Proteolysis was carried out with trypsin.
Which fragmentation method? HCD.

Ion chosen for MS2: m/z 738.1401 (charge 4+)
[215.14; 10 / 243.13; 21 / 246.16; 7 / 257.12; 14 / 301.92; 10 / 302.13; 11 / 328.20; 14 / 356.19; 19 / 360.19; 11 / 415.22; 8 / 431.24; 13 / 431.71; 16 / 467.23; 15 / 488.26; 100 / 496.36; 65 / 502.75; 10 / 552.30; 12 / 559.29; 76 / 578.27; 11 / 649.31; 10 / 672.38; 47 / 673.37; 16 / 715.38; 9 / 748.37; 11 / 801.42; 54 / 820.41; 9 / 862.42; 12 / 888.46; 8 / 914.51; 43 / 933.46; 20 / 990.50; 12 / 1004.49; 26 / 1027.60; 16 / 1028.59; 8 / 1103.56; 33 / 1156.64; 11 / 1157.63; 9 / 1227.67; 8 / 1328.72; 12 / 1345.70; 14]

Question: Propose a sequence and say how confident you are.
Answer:
* VGAGAPVYM[+15.9949]AAVLEYLTAEILELAGNAAR - confident

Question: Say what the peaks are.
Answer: 488.26: y5, 559.29: y6, 801.42: y8, 672.38: y7, 914.51: y9, 1103.56: b12, 1004.49: b11, 243.13: internal-LE, 933.46: b10, 356.19: b5, 1027.60: y10, 257.12: internal-NAA, 1345.70: b14, 328.20: a5, 431.24: y4, 862.42: b9, 1328.72: y13, 1156.64: y11, 360.19: internal-PVY, 578.27: internal-PVYM[+15.9949]A, 302.13: internal-TAE, 215.14: internal-LT, 649.31: internal-PVYM[+15.9949]AA, 715.38: b8, 415.22: internal-LTAE, 1227.67: y12, 246.16: y2

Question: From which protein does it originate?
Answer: Histone H2A type 2-A (H2AC18, Q6FI13), residues 44 to 72; it is shared, with other genes numbering 1.

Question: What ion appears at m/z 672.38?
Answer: Assignment for m/z 672.38: y7, i.e. the last 7 residues (LAGNAAR), charge 1+.

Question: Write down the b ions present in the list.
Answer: b5, b8, b9, b10, b11, b12 and b14.